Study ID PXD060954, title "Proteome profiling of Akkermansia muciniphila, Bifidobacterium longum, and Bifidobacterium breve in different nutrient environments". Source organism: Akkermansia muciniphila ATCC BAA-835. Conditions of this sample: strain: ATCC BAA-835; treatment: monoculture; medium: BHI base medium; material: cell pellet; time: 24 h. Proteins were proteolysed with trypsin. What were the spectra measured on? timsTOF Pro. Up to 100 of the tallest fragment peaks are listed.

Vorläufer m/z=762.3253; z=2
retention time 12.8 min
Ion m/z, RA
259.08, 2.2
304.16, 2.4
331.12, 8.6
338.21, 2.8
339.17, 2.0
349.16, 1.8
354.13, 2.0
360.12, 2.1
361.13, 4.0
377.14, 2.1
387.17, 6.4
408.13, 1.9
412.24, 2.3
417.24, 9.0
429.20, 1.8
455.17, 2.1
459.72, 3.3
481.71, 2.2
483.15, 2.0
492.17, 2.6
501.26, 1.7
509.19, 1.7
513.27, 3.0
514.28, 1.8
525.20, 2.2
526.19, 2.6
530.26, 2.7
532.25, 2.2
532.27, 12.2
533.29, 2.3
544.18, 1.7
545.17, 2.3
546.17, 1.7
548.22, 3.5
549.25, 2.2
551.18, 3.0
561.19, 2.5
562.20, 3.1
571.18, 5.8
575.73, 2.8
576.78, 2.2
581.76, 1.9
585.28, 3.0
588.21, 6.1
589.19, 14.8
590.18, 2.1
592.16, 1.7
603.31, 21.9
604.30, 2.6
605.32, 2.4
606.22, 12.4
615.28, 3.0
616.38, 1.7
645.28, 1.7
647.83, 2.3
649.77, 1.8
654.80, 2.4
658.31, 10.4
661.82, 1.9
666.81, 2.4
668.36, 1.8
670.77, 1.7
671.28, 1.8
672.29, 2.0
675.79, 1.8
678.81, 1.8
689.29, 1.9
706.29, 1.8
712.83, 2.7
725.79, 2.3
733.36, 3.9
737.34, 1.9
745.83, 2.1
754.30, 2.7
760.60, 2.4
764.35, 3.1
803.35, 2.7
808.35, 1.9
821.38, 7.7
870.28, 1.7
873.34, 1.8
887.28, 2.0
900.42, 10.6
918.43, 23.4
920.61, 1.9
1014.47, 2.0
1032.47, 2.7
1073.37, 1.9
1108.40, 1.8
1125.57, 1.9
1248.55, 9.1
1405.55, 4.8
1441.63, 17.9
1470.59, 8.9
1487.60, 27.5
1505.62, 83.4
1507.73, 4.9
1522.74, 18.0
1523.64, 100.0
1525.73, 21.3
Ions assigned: 304.16 y(2); 417.24 y(3); 532.27 y(4); 603.31 y(5); 821.38 y(6); 918.43 y(7); 459.72 y(7)++; 1032.47 y(8); 1248.55 y(10); 377.14 b(3); 492.17 b(4); 606.22 b(5); 900.42 y(7)-H2O; 1014.47 y(8)-H2O; 689.29 y(11)-H2O++; 259.08 b(2)-NH3; 360.12 b(3)-NH3; 588.21 b(5)-H2O; 589.19 b(5)-NH3; 349.16 a(3); 1523.64 parent; 387.17 int. PW[Dioxidation]A; 615.28 int. PW[Dioxidation]ADI
Possible peptides:
1) QM[Oxidation]TDNPW[Dioxidation]ADIER, 0.90
Modifications: oxidation on M2 and dioxidation on W7 | Calculated mass: 1522.6358 Da | Precursor mass error: +0.1 ppm | Precursor neutral mass: 1522.636 Da